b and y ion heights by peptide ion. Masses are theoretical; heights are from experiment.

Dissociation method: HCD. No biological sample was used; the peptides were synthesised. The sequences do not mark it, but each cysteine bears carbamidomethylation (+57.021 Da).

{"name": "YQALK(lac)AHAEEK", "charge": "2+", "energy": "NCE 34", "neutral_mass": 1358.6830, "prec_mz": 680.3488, "peakList": [[147.113, 10, "y1"], [276.155, 8, "y2"], [292.129, 63, "b2"], [363.166, 42, "b3"], [405.198, 5, "y3"], [442.727, 5, "y7^2+"], [442.735, 5, "b7^2+"], [476.235, 17, "y4"], [499.269, 5, "y8^2+"], [534.788, 9, "y9^2+"], [598.817, 5, "y10^2+"], [613.294, 32, "y5"], [676.366, 2, "b5"], [684.331, 39, "y6"], [747.404, 2, "b6"], [884.447, 40, "y7"], [884.462, 40, "b7"], [955.500, 3, "b8"], [997.531, 35, "y8"], [1068.568, 100, "y9"], [1084.542, 5, "b9"], [1196.627, 3, "y10"], [1213.585, 3, "b10"]]}

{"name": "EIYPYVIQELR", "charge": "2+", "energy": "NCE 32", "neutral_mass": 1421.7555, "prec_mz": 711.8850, "peakList": [[175.119, 17, "y1"], [243.134, 49, "b2"], [288.203, 59, "y2"], [379.232, 6, "y6^2+"], [417.246, 4, "y3"], [503.250, 18, "b4"], [509.290, 41, "y8^2+"], [545.304, 12, "y4"], [590.822, 7, "y9^2+"], [658.388, 67, "y5"], [757.457, 34, "y6"], [765.382, 8, "b6"], [920.520, 29, "y7"], [1006.524, 1, "b8"], [1017.573, 100, "y8"], [1180.636, 13, "y9"]]}

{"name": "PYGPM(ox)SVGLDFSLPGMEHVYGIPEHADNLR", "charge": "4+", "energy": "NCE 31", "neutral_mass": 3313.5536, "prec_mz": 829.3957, "peakList": [[175.119, 100, "y1"], [318.145, 6, "b3"], [363.188, 89, "y6^2+"], [402.246, 26, "y3"], [476.236, 83, "y8^2+"], [517.273, 13, "y4"], [562.233, 12, "b5"], [588.310, 33, "y5"], [645.644, 88, "y17^3+"], [649.265, 7, "b6"], [692.354, 19, "y12^2+"], [725.369, 63, "y6"], [748.333, 25, "b7"], [805.355, 3, "b8"], [854.411, 6, "y7"], [918.439, 51, "b9"], [918.450, 51, "y25^3+"], [919.436, 28, "y16^2+"], [951.464, 83, "y8"], [967.963, 90, "y17^2+"], [1024.505, 12, "y18^2+"], [1033.466, 10, "b10"], [1064.548, 20, "y9"], [1068.021, 13, "y19^2+"], [1121.570, 19, "y10"], [1141.555, 13, "y20^2+"], [1267.566, 4, "b12"], [1284.633, 40, "y11"], [1380.650, 14, "b13"], [1383.702, 22, "y12"], [1520.760, 7, "y13"], [1934.918, 9, "y17"]]}

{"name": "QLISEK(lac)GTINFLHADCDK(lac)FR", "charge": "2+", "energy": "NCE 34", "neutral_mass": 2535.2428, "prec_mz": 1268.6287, "peakList": [[175.119, 67, "y1"], [242.150, 65, "b2"], [322.187, 17, "y2"], [355.234, 35, "b3"], [522.303, 100, "y3"]]}

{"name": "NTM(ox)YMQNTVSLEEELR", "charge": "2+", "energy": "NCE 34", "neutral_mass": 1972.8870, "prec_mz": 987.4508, "peakList": [[175.119, 100, "y1"], [216.098, 16, "b2"], [288.203, 22, "y2"], [875.447, 27, "y7"], [1189.606, 32, "y10"], [1317.664, 23, "y11"], [1448.705, 17, "y12"]]}

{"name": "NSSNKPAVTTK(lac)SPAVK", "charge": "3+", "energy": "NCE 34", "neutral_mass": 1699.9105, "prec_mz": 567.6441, "peakList": [[147.113, 51, "y1"], [159.113, 1, "y3^2+"], [202.082, 43, "b2"], [246.181, 20, "y2"], [251.155, 1, "y5^2+"], [289.114, 3, "b3"], [317.218, 6, "y3"], [350.175, 4, "b7^2+"], [351.213, 7, "y6^2+"], [399.709, 2, "b8^2+"], [401.737, 18, "y7^2+"], [403.157, 6, "b4"], [414.271, 93, "y4"], [452.261, 7, "y8^2+"], [501.303, 78, "y5"], [531.252, 6, "b5"], [585.840, 8, "y11^2+"], [649.888, 10, "y12^2+"], [699.342, 29, "b7"], [701.419, 69, "y6"], [706.909, 4, "y13^2+"], [750.425, 8, "y14^2+"], [793.941, 8, "y15^2+"], [798.410, 22, "b8"], [802.467, 77, "y7"], [899.458, 4, "b9"], [903.515, 100, "y8"], [1000.506, 4, "b10"], [1002.583, 16, "y9"], [1073.620, 10, "y10"], [1170.673, 82, "y11"]]}

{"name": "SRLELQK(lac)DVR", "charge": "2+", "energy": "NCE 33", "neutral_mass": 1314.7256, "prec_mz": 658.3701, "peakList": [[175.119, 24, "y1"], [244.140, 3, "b2"], [274.187, 100, "y2"], [357.224, 2, "b3"], [486.267, 6, "b4"], [521.780, 2, "b8^2+"], [589.330, 2, "y4"], [599.351, 3, "b5"], [717.389, 4, "y5"], [727.410, 6, "b6"], [830.473, 10, "y6"], [927.526, 2, "b7"], [959.516, 4, "y7"], [1042.553, 99, "b8"], [1072.600, 12, "y8"], [1141.621, 5, "b9"]]}